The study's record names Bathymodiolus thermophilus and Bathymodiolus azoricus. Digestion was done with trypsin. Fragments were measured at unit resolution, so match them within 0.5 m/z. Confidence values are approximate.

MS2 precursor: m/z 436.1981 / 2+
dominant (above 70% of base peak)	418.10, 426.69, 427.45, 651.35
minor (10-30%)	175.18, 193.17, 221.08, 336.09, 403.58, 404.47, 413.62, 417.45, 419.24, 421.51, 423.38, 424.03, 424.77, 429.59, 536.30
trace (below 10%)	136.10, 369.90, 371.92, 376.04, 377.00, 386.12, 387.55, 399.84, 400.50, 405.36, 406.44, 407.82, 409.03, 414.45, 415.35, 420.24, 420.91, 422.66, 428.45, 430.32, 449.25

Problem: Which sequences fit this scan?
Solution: GYDLEM(ox)K - 95%

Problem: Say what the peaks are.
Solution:
y5: 651.35
a2: 193.17
y4: 536.30
b2: 221.08
b3: 336.09
y6++: 407.82
immonium Y: 136.10
b4: 449.25

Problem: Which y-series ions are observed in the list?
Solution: y4, y5 and y6.

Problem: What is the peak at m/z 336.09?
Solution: Assignment for m/z 336.09: b3, i.e. the first 3 residues (GYD), charge 1+.

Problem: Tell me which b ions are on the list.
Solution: b2, b3 and b4.

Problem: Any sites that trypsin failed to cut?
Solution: Missed cleavages: none.